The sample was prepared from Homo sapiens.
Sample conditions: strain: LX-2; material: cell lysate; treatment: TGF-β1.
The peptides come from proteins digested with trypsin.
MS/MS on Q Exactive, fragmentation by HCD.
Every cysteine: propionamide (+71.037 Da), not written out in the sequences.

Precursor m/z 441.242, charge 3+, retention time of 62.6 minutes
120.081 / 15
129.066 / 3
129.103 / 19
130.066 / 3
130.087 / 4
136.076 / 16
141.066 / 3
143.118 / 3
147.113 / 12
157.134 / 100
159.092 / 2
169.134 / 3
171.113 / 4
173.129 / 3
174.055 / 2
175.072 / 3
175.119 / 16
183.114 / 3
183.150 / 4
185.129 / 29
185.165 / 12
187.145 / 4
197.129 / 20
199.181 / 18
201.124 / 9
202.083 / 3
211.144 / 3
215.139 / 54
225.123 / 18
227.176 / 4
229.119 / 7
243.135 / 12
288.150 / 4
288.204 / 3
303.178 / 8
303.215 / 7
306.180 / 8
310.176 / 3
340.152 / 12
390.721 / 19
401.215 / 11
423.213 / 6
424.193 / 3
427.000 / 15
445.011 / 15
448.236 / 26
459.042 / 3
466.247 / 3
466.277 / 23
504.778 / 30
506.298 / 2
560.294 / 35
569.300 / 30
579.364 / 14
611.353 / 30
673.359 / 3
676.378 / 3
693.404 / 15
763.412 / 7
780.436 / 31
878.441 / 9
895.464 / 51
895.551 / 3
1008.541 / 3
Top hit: LAEIDM[Oxidation]PYLLK
Match probability: 0.90
Chemical formula: C61H100N12O18S | Share of listed intensity explained: 65% | Bonds covered: 6 of 10 | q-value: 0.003 | Protein match: Lysozyme g-like protein 1 (LYG1, Q8N1E2) | Protein's organism: Homo sapiens | Neutral mass: 1320.704 Da
Peak identities: 147.113 is y1+; 187.145 is y3++; 780.436 is y6+; 390.721 is y6++; 895.464 is y7+; 448.236 is y7++; 1008.541 is y8+; 504.778 is y8++; 569.300 is y9++; 185.129 is b2+; 129.103 is y1-H2O+; 130.087 is y1-NH3+; 763.412 is y6-NH3+; 878.441 is y7-NH3+; 560.294 is y9-H2O++; 157.134 is a2+; 199.181 is internal-LL-CO; 201.124 is internal-ID-CO; 215.139 is internal-EI-CO; 225.123 is internal-EI-H2O; 227.176 is internal-LL; 229.119 is internal-ID; 243.135 is internal-EI; 136.076 is imm Y